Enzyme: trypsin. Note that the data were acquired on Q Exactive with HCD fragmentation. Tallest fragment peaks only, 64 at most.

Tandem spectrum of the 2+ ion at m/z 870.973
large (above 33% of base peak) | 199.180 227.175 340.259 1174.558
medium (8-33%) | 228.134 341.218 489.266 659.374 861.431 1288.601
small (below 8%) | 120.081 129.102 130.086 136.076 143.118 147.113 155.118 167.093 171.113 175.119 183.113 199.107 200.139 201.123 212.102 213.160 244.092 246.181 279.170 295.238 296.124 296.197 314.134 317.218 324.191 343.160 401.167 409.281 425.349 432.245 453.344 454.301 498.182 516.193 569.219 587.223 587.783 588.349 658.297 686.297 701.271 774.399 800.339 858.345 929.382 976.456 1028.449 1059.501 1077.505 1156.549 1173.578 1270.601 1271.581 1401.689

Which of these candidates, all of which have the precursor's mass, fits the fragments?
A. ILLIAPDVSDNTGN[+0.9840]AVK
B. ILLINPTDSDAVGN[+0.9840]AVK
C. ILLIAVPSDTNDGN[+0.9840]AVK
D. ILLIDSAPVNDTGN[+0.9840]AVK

It is B, ILLINPTDSDAVGN[+0.9840]AVK.

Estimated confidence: firm, 99%
Ions assigned: 129.102 is y1-H2O, 130.086 is y1-NH3, 143.118 is int(AV-CO), 147.113 is y1, 171.113 is int(AV), 199.107 is int(PT), 199.180 is a2, 200.139 is int(IN-CO), 212.102 is int(NP), 227.175 is b2, 228.134 is int(IN), 244.092 is int(GN[+0.9840]A), 246.181 is y2, 296.124 is int(PTD-H2O), 314.134 is int(PTD), 317.218 is y3, 340.259 is b3, 341.218 is int(LIN), 343.160 is int(DAVG), 401.167 is int(PTDS), 425.349 is a4, 432.245 is y4, 453.344 is b4, 454.301 is int(LLIN), 489.266 is y5, 516.193 is int(PTDSD), 587.783 is y12 2+, 659.374 is y7, 774.399 is y8, 861.431 is y9, 976.456 is y10, 1059.501 is y11-H2O, 1077.505 is y11, 1156.549 is y12-H2O, 1174.558 is y12, 1270.601 is y13-H2O, 1271.581 is y13-NH3, 1288.601 is y13, 1401.689 is y14